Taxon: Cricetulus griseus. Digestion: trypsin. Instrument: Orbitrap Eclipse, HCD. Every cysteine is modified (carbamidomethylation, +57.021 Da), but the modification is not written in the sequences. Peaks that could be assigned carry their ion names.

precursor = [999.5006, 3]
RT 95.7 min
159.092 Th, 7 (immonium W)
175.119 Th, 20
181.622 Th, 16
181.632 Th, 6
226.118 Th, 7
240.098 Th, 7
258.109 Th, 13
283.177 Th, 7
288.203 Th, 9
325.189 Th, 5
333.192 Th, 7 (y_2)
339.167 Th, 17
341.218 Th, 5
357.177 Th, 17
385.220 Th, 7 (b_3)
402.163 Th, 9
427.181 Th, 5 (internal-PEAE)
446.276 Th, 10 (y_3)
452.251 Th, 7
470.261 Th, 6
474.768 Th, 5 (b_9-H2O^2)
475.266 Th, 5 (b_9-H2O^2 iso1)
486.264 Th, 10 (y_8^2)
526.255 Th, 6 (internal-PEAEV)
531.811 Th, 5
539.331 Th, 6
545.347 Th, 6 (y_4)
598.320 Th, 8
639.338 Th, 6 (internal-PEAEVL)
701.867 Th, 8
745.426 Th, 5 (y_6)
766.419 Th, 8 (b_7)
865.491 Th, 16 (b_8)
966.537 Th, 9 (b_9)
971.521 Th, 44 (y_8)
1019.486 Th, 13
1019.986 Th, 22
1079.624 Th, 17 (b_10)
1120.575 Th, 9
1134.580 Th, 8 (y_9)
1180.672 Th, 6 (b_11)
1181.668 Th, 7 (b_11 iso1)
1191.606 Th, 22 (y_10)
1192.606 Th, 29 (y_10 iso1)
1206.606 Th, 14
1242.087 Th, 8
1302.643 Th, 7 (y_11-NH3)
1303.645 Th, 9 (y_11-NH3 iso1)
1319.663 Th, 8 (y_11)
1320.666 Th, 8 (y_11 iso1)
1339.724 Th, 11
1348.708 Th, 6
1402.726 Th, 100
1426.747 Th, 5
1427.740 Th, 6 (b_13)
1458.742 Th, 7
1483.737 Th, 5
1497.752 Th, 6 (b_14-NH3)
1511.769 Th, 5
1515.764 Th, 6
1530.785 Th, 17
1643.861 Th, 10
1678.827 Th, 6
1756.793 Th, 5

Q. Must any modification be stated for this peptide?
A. No modifications to list.

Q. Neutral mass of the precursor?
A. The m/z less the proton mass (1.00728), all multiplied by 3, is 2995.480 Da.

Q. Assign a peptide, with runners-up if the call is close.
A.
1) DLRPGNIVTITCSSYQGYPEAEVLWK | 99%

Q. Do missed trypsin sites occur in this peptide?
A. Count: 0.

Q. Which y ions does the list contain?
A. y2, y3, y4, y6, y8, y9, y10 and y11.

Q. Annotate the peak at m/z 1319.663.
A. That peak, m/z 1319.663, is y_11: the last 11 residues (QGYPEAEVLWK), charge 1+.